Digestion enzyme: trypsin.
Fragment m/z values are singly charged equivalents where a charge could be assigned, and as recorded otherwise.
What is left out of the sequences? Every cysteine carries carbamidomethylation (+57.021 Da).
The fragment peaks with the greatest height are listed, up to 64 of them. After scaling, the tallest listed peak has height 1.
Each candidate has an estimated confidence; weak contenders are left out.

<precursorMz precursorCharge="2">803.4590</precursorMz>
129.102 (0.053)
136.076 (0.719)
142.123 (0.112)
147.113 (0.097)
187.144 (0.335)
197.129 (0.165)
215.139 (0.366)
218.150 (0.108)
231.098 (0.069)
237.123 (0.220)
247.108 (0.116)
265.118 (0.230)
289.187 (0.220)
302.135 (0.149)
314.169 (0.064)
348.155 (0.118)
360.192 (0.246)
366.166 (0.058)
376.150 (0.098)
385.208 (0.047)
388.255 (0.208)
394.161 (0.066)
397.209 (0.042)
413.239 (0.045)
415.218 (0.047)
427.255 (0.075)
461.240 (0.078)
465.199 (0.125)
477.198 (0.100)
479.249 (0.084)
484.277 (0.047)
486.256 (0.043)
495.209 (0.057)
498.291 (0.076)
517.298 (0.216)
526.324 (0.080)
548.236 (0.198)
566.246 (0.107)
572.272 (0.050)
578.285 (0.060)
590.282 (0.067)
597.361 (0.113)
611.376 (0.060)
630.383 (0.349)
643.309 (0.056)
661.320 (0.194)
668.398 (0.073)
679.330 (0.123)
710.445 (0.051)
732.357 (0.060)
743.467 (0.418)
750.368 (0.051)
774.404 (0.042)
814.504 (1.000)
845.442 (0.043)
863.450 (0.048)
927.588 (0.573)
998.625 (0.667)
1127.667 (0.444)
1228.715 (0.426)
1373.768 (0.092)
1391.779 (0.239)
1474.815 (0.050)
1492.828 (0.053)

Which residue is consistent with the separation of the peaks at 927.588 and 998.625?
The separation is 71.037, consistent with alanine (A) at residue mass 71.037.

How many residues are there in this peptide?
Number of residues: 15.

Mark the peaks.
147.113 [y1 +K]; 218.150 [y2 +A]; 289.187 [y3 +A]; 388.255 [y4 +V]; 517.298 [y5 +E]; 630.383 [y6 +L]; 743.467 [y7 +I]; 814.504 [y8 +A]; 927.588 [y9 +I]; 998.625 [y10 +A]; 1127.667 [y11 +E]; 1228.715 [y12 +T]; 1391.779 [y13 +Y]; 1492.828 [y14 +T]; 215.139 [b2 +IT]; 479.249 [b4 +YT]; 679.330 [b6 +EA]; 863.450 [b8 +IA]; 129.102 [y1-18]; 1373.768 [y13-18]; 1474.815 [y14-18]; 197.129 [b2-18]; 360.192 [b3-18]; 461.240 [b4-18]; 590.282 [b5-18]; 661.320 [b6-18]; 774.404 [b7-18]; 845.442 [b8-18]; 187.144 [a2]; 231.098 [int. TE]; 237.123 [int. TY-28]; 247.108 [int. TY-18]; 265.118 [int. TY]; 302.135 [int. TEA]; 314.169 [int. EAI]; 348.155 [int. TYT-18]; 366.166 [int. TYT]; 376.150 [int. YTE-18]; 385.208 [int. EAIA]; 394.161 [int. YTE]; 413.239 [int. LEVA]; 415.218 [int. TEAI]; 427.255 [int. AILE]; 465.199 [int. YTEA]; 495.209 [int. TYTE]; 136.076 [imm(Y)]

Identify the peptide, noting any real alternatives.
ITYTEAIAILEVAAK
Estimated probability: 99%

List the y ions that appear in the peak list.
y1, y2, y3, y4, y5, y6, y7, y8, y9, y10, y11, y12, y13 and y14.

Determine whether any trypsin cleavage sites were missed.
Missed sites: 0.

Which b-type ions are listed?
b2, b4, b6 and b8.

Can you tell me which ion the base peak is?
The m/z 814.504 peak is y8, meaning the last 8 residues (AILEVAAK), charge 1+.